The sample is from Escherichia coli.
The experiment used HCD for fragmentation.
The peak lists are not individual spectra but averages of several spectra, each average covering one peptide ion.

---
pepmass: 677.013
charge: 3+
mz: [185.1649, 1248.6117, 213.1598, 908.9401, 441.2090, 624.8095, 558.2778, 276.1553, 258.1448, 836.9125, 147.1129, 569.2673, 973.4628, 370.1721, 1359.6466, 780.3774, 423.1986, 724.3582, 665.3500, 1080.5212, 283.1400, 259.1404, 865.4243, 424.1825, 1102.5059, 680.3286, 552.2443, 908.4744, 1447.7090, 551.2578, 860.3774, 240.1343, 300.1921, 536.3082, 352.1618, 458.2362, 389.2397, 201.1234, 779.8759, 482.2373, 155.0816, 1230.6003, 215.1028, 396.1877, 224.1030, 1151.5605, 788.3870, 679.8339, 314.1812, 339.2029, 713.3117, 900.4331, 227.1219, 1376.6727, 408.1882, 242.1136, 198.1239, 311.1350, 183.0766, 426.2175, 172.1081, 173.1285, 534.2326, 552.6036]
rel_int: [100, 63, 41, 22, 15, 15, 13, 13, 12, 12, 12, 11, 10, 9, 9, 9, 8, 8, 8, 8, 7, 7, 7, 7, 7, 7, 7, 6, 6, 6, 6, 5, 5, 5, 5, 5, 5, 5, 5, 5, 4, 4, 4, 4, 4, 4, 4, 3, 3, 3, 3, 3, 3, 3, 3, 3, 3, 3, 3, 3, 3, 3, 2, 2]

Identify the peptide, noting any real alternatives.
VLSGPQAQPAGDKDEFIEK
Match probability: 0.99

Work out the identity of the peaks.
147.1129 is y1 +K; 276.1553 is y2 +E; 389.2397 is y3 +I; 536.3082 is y4 +F; 665.3500 is y5 +E; 780.3774 is y6 +D; 908.4744 is y7 +K; 1080.5212 is y9 +GD; 1151.5605 is y10 +A; 1248.6117 is y11 +P; 624.8095 is y11^2; 1376.6727 is y12 +Q; 1447.7090 is y13 +A; 724.3582 is y13^2; 788.3870 is y14^2 +Q; 836.9125 is y15^2 +P; 865.4243 is y16^2 +G; 908.9401 is y17^2 +S; 213.1598 is b2 +VL; 300.1921 is b3 +S; 258.1448 is y2-H2O; 1230.6003 is y11-H2O; 1359.6466 is y12-NH3; 679.8339 is y12-H2O^2; 680.3286 is y12-NH3^2; 779.8759 is y14-NH3^2; 900.4331 is y17-NH3^2; 339.2029 is b4-H2O; 185.1649 is a2; 155.0816 is GP internal; 173.1285 is LS-CO internal; 201.1234 is LS internal; 224.1030 is SGP-H2O internal; 242.1136 is SGP internal; 283.1400 is GPQ internal; 370.1721 is SGPQ internal

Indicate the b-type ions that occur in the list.
b2 and b3.

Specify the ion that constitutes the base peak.
Assignment for m/z 185.1649: a2, i.e. the first 2 residues (VL), charge 1+, minus CO.

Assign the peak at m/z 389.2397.
You are looking at y3 at m/z 389.2397, which corresponds to the last 3 residues (IEK), charge 1+.

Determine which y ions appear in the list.
y1, y2, y3, y4, y5, y6, y7, y9, y10, y11, y12, y13, y14, y15, y16 and y17.